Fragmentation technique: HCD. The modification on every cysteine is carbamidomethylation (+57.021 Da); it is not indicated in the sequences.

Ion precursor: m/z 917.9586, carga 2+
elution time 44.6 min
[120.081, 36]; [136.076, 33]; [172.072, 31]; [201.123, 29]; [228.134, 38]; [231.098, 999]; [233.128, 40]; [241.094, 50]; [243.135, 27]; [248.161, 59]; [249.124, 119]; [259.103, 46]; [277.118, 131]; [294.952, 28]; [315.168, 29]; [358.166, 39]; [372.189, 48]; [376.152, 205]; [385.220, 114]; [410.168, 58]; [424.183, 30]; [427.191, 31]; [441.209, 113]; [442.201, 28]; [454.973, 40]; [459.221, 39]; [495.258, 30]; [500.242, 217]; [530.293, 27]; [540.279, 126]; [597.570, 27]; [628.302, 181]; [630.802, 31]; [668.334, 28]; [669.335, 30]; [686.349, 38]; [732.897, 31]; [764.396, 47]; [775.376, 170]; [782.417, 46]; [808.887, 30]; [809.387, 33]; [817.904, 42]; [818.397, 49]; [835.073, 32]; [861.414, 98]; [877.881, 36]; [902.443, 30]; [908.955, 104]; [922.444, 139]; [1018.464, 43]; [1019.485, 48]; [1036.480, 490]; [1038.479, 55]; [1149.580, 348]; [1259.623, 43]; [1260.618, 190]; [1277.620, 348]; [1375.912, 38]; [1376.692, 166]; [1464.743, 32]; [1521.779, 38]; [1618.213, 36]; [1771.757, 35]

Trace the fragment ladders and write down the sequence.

The precursor appears at m/z 917.9586 with charge 2+; its neutral mass is 1833.903 Da.

The y series is read from the C-terminus and starts from water plus a proton (19.018):
y2 248.161: +229.143 = a gap (could be K + T, in either order)
y3 385.220: +137.059 = H
y4 500.242: +115.022 = D
y5 628.302: +128.060 = Q
y6 775.376: +147.074 = F
y7 922.444: +147.068 = F
y8 1036.480: +114.036 = N
y9 1149.580: +113.100 = L/I
y10 1277.620: +128.040 = Q
y11 1376.692: +99.072 = V
From the last y ion up to MH+: 458.22 = a gap, not read here

Stepping through the b ions from the N-terminus, beginning from a proton (1.007):
b2 201.123: +200.116 = a gap (could be L/I + S, or T + V, in either order)
b3 315.168: +114.045 = N
b4 372.189: +57.021 = G
b5 459.221: +87.032 = S
b7 686.349: +227.128 = a gap (could be A + R, or L/I + N, or Q + V, in either order)

From these steps alone: [200.116 Da]NGSVQLNFFQDH[229.143 Da]. I and L are not distinguished.

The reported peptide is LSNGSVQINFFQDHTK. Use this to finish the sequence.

200.116 = LS (calculated 200.116)
229.143 = TK (calculated 229.143)
Calculated mass 1833.901 Da; observed 1833.903 Da.

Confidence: 0.99
Peak identities: y2 (248.161), y3 (385.220), y4 (500.242), y5 (628.302), y6 (775.376), y7 (922.444), y8 (1036.480), y9 (1149.580), y10 (1277.620), y11 (1376.692), y14^2 (817.904), y15^2 (861.414), b2 (201.123), b3 (315.168), b4 (372.189), b5 (459.221), b7 (686.349), y8-H2O (1018.464), y10-H2O (1259.623), y10-NH3 (1260.618), y10-NH3^2 (630.802), y14-H2O^2 (808.887), y14-NH3^2 (809.387), b5-H2O (441.209), b5-NH3 (442.201), b6-H2O (540.279), b7-H2O (668.334), b8-NH3 (782.417), p-H2O^2 (908.955), internal-NG (172.072), internal-VQ (228.134), internal-SNG-H2O (241.094), internal-SNG (259.103), imm(F) (120.081)